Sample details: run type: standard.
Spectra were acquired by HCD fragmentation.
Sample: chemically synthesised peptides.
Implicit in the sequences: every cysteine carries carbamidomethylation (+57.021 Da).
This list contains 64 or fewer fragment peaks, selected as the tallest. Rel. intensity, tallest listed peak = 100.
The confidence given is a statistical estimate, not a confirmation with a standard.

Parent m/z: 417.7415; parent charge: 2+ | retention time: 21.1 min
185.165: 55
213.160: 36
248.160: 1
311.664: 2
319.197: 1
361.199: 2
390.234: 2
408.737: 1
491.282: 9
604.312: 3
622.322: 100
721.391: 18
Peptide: IVMTAATK
Estimated probability: 0.99
Alternatives: n/a
Molecular formula: C36H67N9O11S | Mass error: +0.4 ppm | Intensity explained: 100% | Cleavages seen: 6 of 7 | Order not shown by the fragments: T7-K8
Peak labels: 248.160: y2 +TK, 319.197: y3 +A, 390.234: y4 +A, 491.282: y5 +T, 622.322: y6 +M, 311.664: y6++, 721.391: y7 +V, 361.199: y7++, 213.160: b2 +IV, 604.312: y6-H2O, 185.165: a2, 408.737: precursor-H2O++